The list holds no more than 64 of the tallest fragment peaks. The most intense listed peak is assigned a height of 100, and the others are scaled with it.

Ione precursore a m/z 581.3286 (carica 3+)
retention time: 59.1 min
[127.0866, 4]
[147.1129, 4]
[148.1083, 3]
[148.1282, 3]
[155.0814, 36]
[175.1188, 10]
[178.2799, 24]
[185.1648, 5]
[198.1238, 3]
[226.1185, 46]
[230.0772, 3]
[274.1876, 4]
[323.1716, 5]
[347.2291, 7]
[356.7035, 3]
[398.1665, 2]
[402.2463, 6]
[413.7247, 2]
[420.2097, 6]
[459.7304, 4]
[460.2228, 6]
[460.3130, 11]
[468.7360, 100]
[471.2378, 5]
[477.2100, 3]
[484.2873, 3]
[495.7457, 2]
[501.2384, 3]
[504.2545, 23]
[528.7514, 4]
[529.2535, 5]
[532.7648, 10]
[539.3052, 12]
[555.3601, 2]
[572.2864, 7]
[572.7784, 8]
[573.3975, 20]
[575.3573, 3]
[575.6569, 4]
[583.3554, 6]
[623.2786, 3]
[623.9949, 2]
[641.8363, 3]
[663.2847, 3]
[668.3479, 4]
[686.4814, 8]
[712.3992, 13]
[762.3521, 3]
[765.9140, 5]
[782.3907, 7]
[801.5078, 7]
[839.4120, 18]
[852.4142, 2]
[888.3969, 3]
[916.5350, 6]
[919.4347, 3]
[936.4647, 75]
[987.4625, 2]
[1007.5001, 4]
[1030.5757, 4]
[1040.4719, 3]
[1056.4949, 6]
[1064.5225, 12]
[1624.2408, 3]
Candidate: VIRDVENDDLLLSLK (99%)
Elemental formula: C76H132N20O26; Mass error: +1.0 ppm; Explained intensity: 21%; Taxon: Bacillus subtilis
Peak annotations:
[127.0866, 4] <unknown>
[147.1129, 4] <y(1)>
[148.1083, 3] <unknown>
[148.1282, 3] <unknown>
[155.0814, 36] <unknown>
[175.1188, 10] <unknown>
[178.2799, 24] <unknown>
[185.1648, 5] <a(2)>
[198.1238, 3] <unknown>
[226.1185, 46] <unknown>
[230.0772, 3] <unknown>
[274.1876, 4] <unknown>
[323.1716, 5] <unknown>
[347.2291, 7] <y(3)>
[356.7035, 3] <b(6)^2+>
[398.1665, 2] <unknown>
[402.2463, 6] <unknown>
[413.7247, 2] <b(7)^2+>
[420.2097, 6] <unknown>
[459.7304, 4] <unknown>
[460.2228, 6] <unknown>
[460.3130, 11] <y(4)>
[468.7360, 100] <unknown>
[471.2378, 5] <b(8)^2+>
[477.2100, 3] <unknown>
[484.2873, 3] <b(4)>
[495.7457, 2] <unknown>
[501.2384, 3] <unknown>
[504.2545, 23] <unknown>
[528.7514, 4] <b(9)^2+>
[529.2535, 5] <b(9)^2+ isotope>
[532.7648, 10] <unknown>
[539.3052, 12] <unknown>
[555.3601, 2] <a(5)>
[572.2864, 7] <unknown>
[572.7784, 8] <unknown>
[573.3975, 20] <y(5)>
[575.3573, 3] <unknown>
[575.6569, 4] <p-NH3^3+>
[583.3554, 6] <b(5)>
[623.2786, 3] <unknown>
[623.9949, 2] <unknown>
[641.8363, 3] <b(11)^2+>
[663.2847, 3] <unknown>
[668.3479, 4] <unknown>
[686.4814, 8] <y(6)>
[712.3992, 13] <b(6)>
[762.3521, 3] <unknown>
[765.9140, 5] <unknown>
[782.3907, 7] <unknown>
[801.5078, 7] <y(7)>
[839.4120, 18] <unknown>
[852.4142, 2] <unknown>
[888.3969, 3] <unknown>
[916.5350, 6] <y(8)>
[919.4347, 3] <unknown>
[936.4647, 75] <unknown>
[987.4625, 2] <unknown>
[1007.5001, 4] <unknown>
[1030.5757, 4] <y(9)>
[1040.4719, 3] <unknown>
[1056.4949, 6] <b(9)>
[1064.5225, 12] <unknown>
[1624.2408, 3] <unknown>

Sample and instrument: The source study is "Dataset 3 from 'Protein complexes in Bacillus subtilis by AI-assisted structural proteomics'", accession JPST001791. The analysed material came from Bacillus subtilis subsp. subtilis str. 168. Sample details: strain: 168; material: cells, soluble proteome; treatment: in-cell crosslinking with DSSO; extract: crosslinked peptides enriched by cation exchange and size exclusion chromatography. For digestion, trypsin was used. Mass spectrometer: Orbitrap Fusion Lumos.